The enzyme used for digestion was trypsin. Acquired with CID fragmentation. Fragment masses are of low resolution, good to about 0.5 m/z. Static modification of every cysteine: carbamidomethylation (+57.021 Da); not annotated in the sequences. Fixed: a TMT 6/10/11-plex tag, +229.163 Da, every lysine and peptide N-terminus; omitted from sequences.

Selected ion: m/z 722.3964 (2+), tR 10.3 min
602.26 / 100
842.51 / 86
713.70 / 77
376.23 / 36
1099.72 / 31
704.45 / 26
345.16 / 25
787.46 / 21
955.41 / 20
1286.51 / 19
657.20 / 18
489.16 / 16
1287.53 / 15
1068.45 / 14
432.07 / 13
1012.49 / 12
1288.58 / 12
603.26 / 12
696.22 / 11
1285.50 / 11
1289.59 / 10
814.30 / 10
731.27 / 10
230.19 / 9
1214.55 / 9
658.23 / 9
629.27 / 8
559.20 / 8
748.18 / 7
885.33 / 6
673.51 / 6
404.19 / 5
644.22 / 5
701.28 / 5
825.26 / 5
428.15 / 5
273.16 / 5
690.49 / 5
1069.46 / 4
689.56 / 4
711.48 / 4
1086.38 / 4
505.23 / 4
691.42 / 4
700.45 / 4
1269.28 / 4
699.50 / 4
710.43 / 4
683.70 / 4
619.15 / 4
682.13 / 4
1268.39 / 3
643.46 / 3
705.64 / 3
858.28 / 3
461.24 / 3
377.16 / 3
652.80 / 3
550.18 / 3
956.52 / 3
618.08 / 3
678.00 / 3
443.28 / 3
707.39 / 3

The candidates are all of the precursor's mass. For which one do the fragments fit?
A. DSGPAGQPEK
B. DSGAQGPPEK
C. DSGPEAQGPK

Result: A, DSGPAGQPEK.

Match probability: 0.99
Peak assignments:
y3	602.26
b7	842.51
precursor-H2O²⁺	713.70
y1	376.23
y9	1099.72
b1	345.16
y5	787.46
y7	955.41
b5	657.20
b3	489.16
b9	1068.45
b2	432.07
y8	1012.49
y3 isotope	603.26
b6-H2O	696.22
a7	814.30
b5 isotope	658.23
a5	629.27
a2	404.19
b7-NH3	825.26
b9 isotope	1069.46
y2	505.23
y6	858.28
a3	461.24
y1 isotope	377.16
y7 isotope	956.52